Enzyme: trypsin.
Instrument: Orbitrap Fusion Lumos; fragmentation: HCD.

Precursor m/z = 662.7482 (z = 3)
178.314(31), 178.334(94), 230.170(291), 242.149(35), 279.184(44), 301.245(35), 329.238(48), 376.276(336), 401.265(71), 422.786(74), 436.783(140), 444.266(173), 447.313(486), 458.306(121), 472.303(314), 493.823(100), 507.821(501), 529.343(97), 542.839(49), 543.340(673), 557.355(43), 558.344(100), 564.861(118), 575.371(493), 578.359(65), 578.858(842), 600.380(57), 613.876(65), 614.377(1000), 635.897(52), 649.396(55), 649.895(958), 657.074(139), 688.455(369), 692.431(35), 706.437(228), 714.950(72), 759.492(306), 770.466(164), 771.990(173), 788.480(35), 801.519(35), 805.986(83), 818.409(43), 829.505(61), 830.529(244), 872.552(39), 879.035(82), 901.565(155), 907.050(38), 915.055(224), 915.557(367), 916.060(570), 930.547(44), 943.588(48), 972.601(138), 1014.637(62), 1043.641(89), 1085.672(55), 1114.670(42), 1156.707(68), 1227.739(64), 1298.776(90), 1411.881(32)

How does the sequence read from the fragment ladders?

Since the precursor at m/z 662.7482 has charge 3+, its neutral mass is 1985.223 Da.

y ladder (C-terminus first), start = water + proton (19.018):
y1 376.276: +357.258 = K(+229.16)
y2 447.313: +71.037 = A
y3 575.371: +128.058 = Q
y4 688.455: +113.084 = L/I
y5 759.492: +71.037 = A
y6 830.529: +71.037 = A
y7 901.565: +71.036 = A
y8 972.601: +71.036 = A
y9 1043.641: +71.040 = A
y10 1114.670: +71.029 = A
The gap from the last y ion to the whole peptide (MH+) is 871.56, which corresponds to an unread stretch

b series, N-terminal residue first, counted from a proton (1.007):
b1 329.238: +328.231 = V with the terminal +229.16
b2 444.266: +115.028 = D
b3 801.519: +357.253 = K(+229.16)
b4 872.552: +71.033 = A
b6 1014.637: +142.085 = a mass that would fit A + A
b7 1085.672: +71.035 = A
b8 1156.707: +71.035 = A
b9 1227.739: +71.032 = A
b10 1298.776: +71.037 = A

The matched sequence, (+229.16)-VDK(+229.16)AAAAAAALQAK(+229.16), has a theoretical mass of 1985.224 Da. Caveat: nothing in these steps tells L from I.

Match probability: 99%
Interpreted peaks: {"230.170": "cleaved tag", "242.149": "int LQ", "301.245": "a1", "329.238": "b1", "376.276": "y1", "401.265": "b3²⁺", "436.783": "b4²⁺", "444.266": "b2", "447.313": "y2", "472.303": "b5²⁺", "507.821": "b6²⁺", "543.340": "b7²⁺", "558.344": "y3-NH3", "575.371": "y3", "578.858": "b8²⁺", "614.377": "b9²⁺", "649.895": "b10²⁺", "657.074": "parent-NH3³⁺", "688.455": "y4", "706.437": "b11²⁺", "759.492": "y5", "770.466": "b12²⁺", "771.990": "y12²⁺", "801.519": "b3", "805.986": "b13²⁺", "829.505": "y13²⁺", "830.529": "y6", "872.552": "b4", "901.565": "y7", "972.601": "y8", "1014.637": "b6", "1043.641": "y9", "1085.672": "b7", "1114.670": "y10", "1156.707": "b8", "1227.739": "b9", "1298.776": "b10"}